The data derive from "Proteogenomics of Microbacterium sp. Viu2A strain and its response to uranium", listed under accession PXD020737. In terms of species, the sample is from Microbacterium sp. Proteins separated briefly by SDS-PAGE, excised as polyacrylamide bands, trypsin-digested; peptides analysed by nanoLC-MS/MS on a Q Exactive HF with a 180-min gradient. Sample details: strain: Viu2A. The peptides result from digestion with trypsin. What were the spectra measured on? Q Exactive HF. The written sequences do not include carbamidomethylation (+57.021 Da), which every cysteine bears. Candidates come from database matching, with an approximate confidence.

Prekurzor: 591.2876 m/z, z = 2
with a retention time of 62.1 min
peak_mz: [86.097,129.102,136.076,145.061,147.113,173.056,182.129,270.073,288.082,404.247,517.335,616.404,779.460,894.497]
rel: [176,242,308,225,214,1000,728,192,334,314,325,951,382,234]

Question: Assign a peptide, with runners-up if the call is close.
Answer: DGDDYVLTGVK
Estimated confidence: very high

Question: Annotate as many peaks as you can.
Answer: 147.113 -> y1+, 404.247 -> y4+, 517.335 -> y5+, 616.404 -> y6+, 779.460 -> y7+, 894.497 -> y8+, 173.056 -> b2+, 288.082 -> b3+, 129.102 -> y1-H2O+, 270.073 -> b3-H2O+, 145.061 -> a2+, 86.097 -> L/I immonium, 136.076 -> Y immonium